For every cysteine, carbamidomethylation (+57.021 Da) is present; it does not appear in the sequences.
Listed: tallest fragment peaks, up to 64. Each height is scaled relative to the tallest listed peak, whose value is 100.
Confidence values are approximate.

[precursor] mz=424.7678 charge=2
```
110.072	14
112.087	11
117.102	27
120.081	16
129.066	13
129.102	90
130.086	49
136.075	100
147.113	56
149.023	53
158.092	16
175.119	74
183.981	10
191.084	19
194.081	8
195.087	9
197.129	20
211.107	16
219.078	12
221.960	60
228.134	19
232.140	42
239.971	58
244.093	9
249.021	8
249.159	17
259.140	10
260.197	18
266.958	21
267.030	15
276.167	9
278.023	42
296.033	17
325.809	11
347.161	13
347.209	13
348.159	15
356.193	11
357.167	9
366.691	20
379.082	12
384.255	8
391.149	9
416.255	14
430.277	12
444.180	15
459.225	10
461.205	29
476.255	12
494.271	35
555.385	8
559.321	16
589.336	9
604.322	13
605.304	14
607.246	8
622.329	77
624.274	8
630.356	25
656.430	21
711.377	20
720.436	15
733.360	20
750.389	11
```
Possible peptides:
1. KTM(+15.99)VLLK (0.90)
Modifications: oxidation on M3 | Error: +1.1 ppm | Intensity explained: 21% | Precursor neutral mass: 847.521 Da | Order taken from the database: T2-V4
Peak labels:
```
110.072	14 ?
112.087	11 ?
117.102	27 ?
120.081	16 ?
129.066	13 ?
129.102	90 y1-H2O
130.086	49 y1-NH3
136.075	100 ?
147.113	56 y1
149.023	53 ?
158.092	16 ?
175.119	74 ?
183.981	10 ?
191.084	19 ?
194.081	8 ?
195.087	9 ?
197.129	20 ?
211.107	16 ?
219.078	12 ?
221.960	60 ?
228.134	19 ?
232.140	42 ?
239.971	58 ?
244.093	9 ?
249.021	8 ?
249.159	17 ?
259.140	10 ?
260.197	18 y2
266.958	21 ?
267.030	15 ?
276.167	9 ?
278.023	42 ?
296.033	17 ?
325.809	11 ?
347.161	13 ?
347.209	13 ?
348.159	15 ?
356.193	11 ?
357.167	9 ?
366.691	20 ?
379.082	12 ?
384.255	8 ?
391.149	9 ?
416.255	14 prec-NH3 2+
430.277	12 ?
444.180	15 ?
459.225	10 b4-NH3
461.205	29 ?
476.255	12 b4
494.271	35 ?
555.385	8 y5-CH4SO
559.321	16 ?
589.336	9 b5
604.322	13 ?
605.304	14 ?
607.246	8 ?
622.329	77 ?
624.274	8 ?
630.356	25 ?
656.430	21 y6-CH4SO
711.377	20 ?
720.436	15 y6
733.360	20 ?
750.389	11 ?
```

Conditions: Enzyme: trypsin. Instrument used: Q Exactive. Fragmentation used: HCD.